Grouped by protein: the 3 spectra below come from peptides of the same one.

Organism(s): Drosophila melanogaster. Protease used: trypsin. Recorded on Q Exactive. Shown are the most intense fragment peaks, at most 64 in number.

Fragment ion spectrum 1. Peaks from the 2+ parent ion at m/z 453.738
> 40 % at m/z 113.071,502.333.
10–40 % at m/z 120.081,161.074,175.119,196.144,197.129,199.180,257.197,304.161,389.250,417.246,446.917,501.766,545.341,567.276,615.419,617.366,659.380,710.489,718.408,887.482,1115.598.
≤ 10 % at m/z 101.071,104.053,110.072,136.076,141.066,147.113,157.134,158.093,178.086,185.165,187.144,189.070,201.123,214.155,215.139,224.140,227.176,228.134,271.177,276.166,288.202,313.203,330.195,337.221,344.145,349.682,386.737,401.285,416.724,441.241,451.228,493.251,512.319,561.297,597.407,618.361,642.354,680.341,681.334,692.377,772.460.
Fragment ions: y4 (502.333), y1 (175.119), y6 (718.408), a2 (161.074), y3 (389.250), y5 (617.366), b2 (189.070), y2 (276.166), y1-17 (158.093), imm(M) (104.053)
ID: GMTDLLTR
Match confidence: 99%
Probably co-isolated: QLIDDINKIER (3+, m/z 452.92): y2 (304.161), y3 (417.246), y4 (545.341), y5 (659.380), y9 (1115.598)

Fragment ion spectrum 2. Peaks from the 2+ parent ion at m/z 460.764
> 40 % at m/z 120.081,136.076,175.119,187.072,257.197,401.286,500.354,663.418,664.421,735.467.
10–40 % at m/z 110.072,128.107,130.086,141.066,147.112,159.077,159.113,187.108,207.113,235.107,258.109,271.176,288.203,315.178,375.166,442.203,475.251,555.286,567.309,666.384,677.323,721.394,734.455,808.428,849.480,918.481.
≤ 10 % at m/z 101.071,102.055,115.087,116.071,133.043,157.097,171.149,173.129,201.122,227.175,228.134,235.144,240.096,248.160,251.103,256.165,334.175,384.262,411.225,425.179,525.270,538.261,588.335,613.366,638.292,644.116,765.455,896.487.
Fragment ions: y4 (500.354), b2 (187.072), imm(Y) (136.076), y3 (401.286), y1 (175.119), y5 (663.418), b3 (258.109), y6 (734.455), a2 (159.077), int. AY-28 (207.113), y7 (849.480), y2 (288.203), y2-17 (271.176), int. AY (235.107), y3-17 (384.262), b3-18 (240.096), int. LL (227.175), int. AYV (334.175)
ID: ADAYVLLR
Match confidence: 99%

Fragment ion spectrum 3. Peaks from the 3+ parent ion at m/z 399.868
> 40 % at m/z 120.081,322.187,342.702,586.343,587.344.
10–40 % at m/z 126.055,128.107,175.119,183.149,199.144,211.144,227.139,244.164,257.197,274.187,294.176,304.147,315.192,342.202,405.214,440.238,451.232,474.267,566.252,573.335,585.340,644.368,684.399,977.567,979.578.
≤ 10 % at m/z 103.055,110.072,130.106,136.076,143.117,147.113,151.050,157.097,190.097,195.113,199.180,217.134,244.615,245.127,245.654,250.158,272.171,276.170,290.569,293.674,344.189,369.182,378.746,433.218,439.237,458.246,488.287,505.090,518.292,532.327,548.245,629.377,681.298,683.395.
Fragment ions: imm(F) (120.081), y2 (322.187), y1 (175.119), y3 (451.232), y4 (566.252), b3 (405.214), y3-18 (433.218), b2 (276.170), y4-18 (548.245), b4 (518.292)
ID: FKELNDEFR
Match confidence: 99%

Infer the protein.
AT27838p (Dmel\CG14609, Q8T3W3).

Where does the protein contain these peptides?
GMTDLLTR (68-75), FKELNDEFR (270-278), ADAYVLLR (442-449).

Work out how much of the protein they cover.
A total of 25 of 597 residues (4%).